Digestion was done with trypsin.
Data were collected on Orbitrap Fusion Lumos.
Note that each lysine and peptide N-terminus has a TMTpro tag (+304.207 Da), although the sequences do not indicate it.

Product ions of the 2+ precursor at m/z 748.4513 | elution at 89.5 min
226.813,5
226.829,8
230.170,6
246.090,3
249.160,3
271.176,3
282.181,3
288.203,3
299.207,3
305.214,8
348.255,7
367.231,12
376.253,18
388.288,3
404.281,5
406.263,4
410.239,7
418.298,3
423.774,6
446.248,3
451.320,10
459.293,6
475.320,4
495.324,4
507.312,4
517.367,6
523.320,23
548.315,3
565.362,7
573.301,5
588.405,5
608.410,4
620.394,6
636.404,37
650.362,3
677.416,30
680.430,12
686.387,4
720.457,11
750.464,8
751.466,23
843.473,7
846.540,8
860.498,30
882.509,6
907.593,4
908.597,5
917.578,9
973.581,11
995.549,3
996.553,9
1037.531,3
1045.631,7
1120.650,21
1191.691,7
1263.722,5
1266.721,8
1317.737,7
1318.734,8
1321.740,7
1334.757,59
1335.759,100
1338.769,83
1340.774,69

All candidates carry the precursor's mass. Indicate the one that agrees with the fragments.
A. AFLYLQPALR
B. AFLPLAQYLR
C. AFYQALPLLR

Option B. Match counts for b and y ions: 7 for A, 11 for B and 6 for C.

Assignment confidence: 99%
Fragment ions: [(636.404, "b3"), (860.498, "y7"), (523.320, "b2"), (1120.650, "y9"), (376.253, "b1"), (973.581, "y8"), (917.578, "b6"), (846.540, "b5"), (305.214, "cleaved tag"), (410.239, "internal PLAQ"), (348.255, "a1"), (843.473, "y7-NH3"), (1045.631, "b7"), (573.301, "internal PLAQY"), (608.410, "a3"), (686.387, "internal PLAQYL"), (495.324, "a2"), (282.181, "internal PLA"), (650.362, "y5"), (288.203, "y2"), (271.176, "y2-NH3")]
Apparently also in the isolation window: VLYAMNVLGNDWNK/3 at m/z 749.08, with y1 451.320, b2 517.367, y2 565.362, b3 680.430, b4 751.466, b5 882.509, b6 996.553, y6 1037.531